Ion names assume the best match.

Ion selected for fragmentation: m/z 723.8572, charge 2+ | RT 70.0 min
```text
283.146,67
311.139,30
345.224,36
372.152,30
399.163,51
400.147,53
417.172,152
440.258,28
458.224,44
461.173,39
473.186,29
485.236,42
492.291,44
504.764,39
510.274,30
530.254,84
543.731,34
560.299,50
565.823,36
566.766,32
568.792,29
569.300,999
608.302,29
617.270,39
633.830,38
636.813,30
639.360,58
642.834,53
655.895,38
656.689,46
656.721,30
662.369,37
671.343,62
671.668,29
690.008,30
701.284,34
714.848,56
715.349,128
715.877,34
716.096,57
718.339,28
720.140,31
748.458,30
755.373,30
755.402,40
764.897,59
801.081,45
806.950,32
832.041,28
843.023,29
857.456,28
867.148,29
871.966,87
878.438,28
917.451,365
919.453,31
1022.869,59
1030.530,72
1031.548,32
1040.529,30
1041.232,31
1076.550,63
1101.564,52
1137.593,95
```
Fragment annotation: 345.224 y3, 492.291 y4, 639.360 y5, 917.451 y7, 1030.530 y8, 1101.564 y9, 608.302 y10++, 636.813 y11++, 417.172 b5, 530.254 b6, 671.343 y12-H2O++, 399.163 b5-H2O, 400.147 b5-NH3, 714.848 precursor-H2O++, 715.349 precursor-NH3++
Best match: SSGNAIYDFFIGR
Probability correct: 0.99
PTMs: none; Precursor error: +4.1 ppm; Share of listed intensity explained: 31%; Cleavages seen: 8 of 12; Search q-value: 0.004; Organism: Bos taurus; Cleavage: one end was not made by the enzyme; Order not shown by the fragments: Y7-D8, I11-R13

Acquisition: Origin (species): Bos taurus. The sample: material: feces; setting: rewilded free-ranging herd, forest and coastal foraging; extract: microbial cell protein, in-gel tryptic digest. Protein digestion was performed with trypsin. The spectra were recorded on timsTOF Pro.